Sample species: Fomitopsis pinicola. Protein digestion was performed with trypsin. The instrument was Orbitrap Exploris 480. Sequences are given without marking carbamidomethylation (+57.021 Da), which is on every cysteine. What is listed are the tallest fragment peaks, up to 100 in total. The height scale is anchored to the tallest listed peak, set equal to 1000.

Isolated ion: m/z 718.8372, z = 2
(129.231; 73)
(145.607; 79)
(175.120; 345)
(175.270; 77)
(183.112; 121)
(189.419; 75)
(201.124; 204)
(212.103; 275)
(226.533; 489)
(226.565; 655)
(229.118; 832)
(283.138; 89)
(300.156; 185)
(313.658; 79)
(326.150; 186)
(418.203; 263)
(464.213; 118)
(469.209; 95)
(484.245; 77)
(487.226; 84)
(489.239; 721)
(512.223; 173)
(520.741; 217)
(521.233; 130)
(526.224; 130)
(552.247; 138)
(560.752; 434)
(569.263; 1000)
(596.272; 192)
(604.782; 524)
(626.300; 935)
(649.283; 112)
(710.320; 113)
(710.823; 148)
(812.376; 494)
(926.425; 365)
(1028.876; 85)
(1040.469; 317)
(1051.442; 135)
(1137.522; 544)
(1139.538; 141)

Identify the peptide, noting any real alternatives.
  LDAPNNWHANER, 99%

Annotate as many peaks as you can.
175.120 y1, 201.124 a2, 212.103 internal PN, 229.118 b2, 283.138 internal APN, 300.156 b3, 418.203 y3, 489.239 y4, 512.223 y8-NH3^2+, 520.741 y8^2+, 560.752 y9-NH3^2+, 569.263 y9^2+, 596.272 y10-NH3^2+, 604.782 y10^2+, 626.300 y5, 649.283 internal PNNWH, 710.320 precursor-NH3^2+, 710.823 precursor-NH3^2+ isotope, 812.376 y6, 926.425 y7, 1040.469 y8, 1137.522 y9

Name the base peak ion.
The m/z 569.263 peak is y9^2+, meaning the last 9 residues (PNNWHANER), charge 2+.